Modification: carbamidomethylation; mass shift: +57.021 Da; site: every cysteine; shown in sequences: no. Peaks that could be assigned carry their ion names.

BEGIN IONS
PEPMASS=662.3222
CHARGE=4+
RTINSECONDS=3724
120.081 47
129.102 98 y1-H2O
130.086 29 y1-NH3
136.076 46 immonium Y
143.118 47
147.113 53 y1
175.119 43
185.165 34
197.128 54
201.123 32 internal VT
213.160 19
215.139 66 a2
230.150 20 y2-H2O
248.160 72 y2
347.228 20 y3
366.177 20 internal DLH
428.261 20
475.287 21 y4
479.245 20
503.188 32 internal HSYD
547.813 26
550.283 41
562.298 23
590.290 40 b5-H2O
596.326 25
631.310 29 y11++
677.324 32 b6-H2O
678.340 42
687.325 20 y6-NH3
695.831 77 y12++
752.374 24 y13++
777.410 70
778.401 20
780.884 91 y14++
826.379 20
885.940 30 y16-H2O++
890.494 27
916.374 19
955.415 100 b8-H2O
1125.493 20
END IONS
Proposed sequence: ELDLHSYDLGIENRDATNDQVTK
Probability correct: 90%
Alternative assignments: -
Modified residues: none
Share of listed intensity explained: 61%
Bond coverage: 8 of 22
From protein: Isocitrate dehydrogenase [NADP] cytoplasmic (IDH1, O75874)
Organism: Homo sapiens
Measured neutral mass: 2645.260 Da

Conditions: The specimen is from Homo sapiens. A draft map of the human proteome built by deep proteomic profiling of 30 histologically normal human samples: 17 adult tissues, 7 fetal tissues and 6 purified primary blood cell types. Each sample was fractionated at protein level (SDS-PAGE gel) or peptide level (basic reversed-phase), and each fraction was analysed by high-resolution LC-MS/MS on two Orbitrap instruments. Recorded for this sample: clinical group: histologically normal; time: fetal; material: liver; extract: basic reversed-phase peptide fractionation; method: basic reversed-phase fractionation, LTQ Orbitrap Elite; fraction: 23. MS/MS fragmentation: HCD.